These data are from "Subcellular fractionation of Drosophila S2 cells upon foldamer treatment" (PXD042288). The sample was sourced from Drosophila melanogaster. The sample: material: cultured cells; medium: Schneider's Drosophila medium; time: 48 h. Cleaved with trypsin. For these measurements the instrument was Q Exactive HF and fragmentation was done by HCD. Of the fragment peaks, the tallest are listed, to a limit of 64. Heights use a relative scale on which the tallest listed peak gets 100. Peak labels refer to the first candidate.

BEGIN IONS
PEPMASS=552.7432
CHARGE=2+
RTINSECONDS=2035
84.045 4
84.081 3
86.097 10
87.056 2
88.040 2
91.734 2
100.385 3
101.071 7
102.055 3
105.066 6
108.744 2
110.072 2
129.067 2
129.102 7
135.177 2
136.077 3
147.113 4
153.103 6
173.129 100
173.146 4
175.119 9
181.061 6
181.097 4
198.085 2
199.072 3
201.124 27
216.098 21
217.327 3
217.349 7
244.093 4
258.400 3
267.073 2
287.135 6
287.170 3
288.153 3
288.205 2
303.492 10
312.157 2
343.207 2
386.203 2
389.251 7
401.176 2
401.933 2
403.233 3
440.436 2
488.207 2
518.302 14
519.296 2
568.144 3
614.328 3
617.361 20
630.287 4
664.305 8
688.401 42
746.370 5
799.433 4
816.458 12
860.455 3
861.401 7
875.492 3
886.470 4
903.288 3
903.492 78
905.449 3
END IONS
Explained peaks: {"84.045": "immonium E-H2O", "86.097": "immonium L/I", "87.056": "a1", "88.040": "immonium D", "102.055": "immonium E", "175.119": "y1", "216.098": "a2", "244.093": "b2", "386.203": "y3-NH3", "403.233": "y3", "746.370": "y6", "861.401": "y7"}
Shortlist:
#1 NEDDIDLDR: fairly confident, 90%
Calculated monoisotopic mass: 1103.4731 Da
Precursor mass error: -1.1 ppm
Share of listed intensity explained: 14%
Bonds covered: 4 of 8
Protein match: Drebrin-like protein (Abp1, Q9VU84)
Residues: 119-127
Apparently also in the isolation window: TVSQAVETIR (2+), giving b2 201.124, y2 288.205, y3 389.251, y5 617.361, y6 688.401, y7 816.458, y8 903.492